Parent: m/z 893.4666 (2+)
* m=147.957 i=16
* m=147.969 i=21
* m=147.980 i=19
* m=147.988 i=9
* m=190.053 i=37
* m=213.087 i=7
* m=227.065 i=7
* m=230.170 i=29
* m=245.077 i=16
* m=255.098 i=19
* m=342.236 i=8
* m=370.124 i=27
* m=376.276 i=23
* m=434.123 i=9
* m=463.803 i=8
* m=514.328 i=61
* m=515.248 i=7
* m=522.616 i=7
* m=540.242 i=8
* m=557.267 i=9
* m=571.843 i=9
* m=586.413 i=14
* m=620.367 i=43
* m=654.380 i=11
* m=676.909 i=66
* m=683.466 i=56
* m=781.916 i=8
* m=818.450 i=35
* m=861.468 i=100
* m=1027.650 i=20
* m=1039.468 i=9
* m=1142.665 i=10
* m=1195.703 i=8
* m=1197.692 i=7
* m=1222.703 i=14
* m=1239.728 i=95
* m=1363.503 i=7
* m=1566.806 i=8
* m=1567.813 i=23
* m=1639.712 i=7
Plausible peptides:
1. (+42.01)-M(+15.99)EDIPDTSRPPLK(+229.16) - 0.99
Modified residues: acetylation on the N-terminus, oxidation on M1 and a TMT 6/10/11-plex tag on K13 | Formula: C74[13C]4H129N18[15N]O26S | Calculated mass: 1784.9181 Da | Precursor mass error: +0.3 ppm | Share of listed intensity explained: 77% | Protein match: Sulfotransferase 1A1 (SULT1A1, Q29476) | Precursor neutral mass: 1784.919 Da | Residues the ladder does not order: E2-D3, S8-R9, P11-L12
Assigned peaks: y(1)+ = 376.276, y(3)+ = 586.413, y(4)+ = 683.466, y(6)++ = 463.803, y(7)+ = 1027.650, y(7)++ = 514.328, y(8)+ = 1142.665, y(8)++ = 571.843, y(9)+ = 1239.728, y(9)++ = 620.367, y(10)++ = 676.909, b(1)+ = 190.053, b(3)+ = 434.123, y(9)-NH3+ = 1222.703, b(2)-CH4SO+ = 255.098, b(3)-CH4SO+ = 370.124, b(9)-CH4SO+ = 1039.468, precursor-CH4SO++ = 861.468, internal-PD = 213.087, internal-ED-H2O = 227.065, internal-ED = 245.077, internal-PDTSR = 557.267, tag ion = 230.170

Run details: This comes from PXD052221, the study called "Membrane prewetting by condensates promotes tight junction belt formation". The sample derives from Canis lupus familiaris. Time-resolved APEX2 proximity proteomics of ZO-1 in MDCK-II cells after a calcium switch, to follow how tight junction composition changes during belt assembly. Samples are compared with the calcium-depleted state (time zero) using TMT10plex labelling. Conditions of this sample: strain: MDCK-II. Proteins were digested with trypsin. Instrument used: Orbitrap Fusion Lumos.